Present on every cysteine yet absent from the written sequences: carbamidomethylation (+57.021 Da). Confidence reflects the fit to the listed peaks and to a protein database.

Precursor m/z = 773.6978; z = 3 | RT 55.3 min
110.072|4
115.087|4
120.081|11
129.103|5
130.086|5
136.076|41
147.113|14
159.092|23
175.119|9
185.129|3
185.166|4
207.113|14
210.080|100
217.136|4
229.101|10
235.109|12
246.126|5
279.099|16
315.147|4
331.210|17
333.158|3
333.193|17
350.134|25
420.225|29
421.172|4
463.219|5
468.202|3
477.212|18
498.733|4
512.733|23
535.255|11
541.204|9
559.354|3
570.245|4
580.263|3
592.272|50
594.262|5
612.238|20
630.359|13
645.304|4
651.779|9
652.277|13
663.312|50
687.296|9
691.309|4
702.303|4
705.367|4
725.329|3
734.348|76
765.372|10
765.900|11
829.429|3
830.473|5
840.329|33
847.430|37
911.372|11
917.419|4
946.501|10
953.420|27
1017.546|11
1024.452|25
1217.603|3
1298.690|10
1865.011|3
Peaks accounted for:
147.113	y1 +K
333.193	y2 +W
420.225	y3 +S
535.255	y4 +D
592.272	y5 +G
663.312	y6 +A
734.348	y7 +A
847.430	y8 +L
946.501	y9 +V
1017.546	y10 +A
541.204	b6
612.238	b7 +A
840.329	b9 +PM
953.420	b10 +I
477.212	b10^2+
1024.452	b11 +A
512.733	b11^2+
594.262	b12^2+ +Y
651.779	b13^2+ +D
687.296	b14^2+ +A
129.103	y1-H2O
130.086	y1-NH3
645.304	y6-H2O
829.429	y8-H2O
468.202	b10-H2O^2+
185.129	IA internal
207.113	AY-CO internal
229.101	PM internal
235.109	AY internal
279.099	YD internal
350.134	AYD internal
421.172	AYDA internal
463.219	IAYD internal
110.072	imm. H
136.076	imm. Y
159.092	imm. W
652.277	b13^2+ isotope
Plausible peptides:
- GSSGHDAPMIAYDAVLAAGDSWK (confidence 99%)
Modifications: none; Chemical formula: C101H151N27O34S; Backbone bonds with an ion: 16 of 22; Protein: ADP-ribosylhydrolase ARH1 (ADPRH, P54922); Location: 268-290; Organism: Homo sapiens; Precursor neutral mass: 2318.072 Da; Order not fixed by the main ion series: G1-D6, P8-M9

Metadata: Sample source (organism): Homo sapiens. Peptide fragmentation: HCD.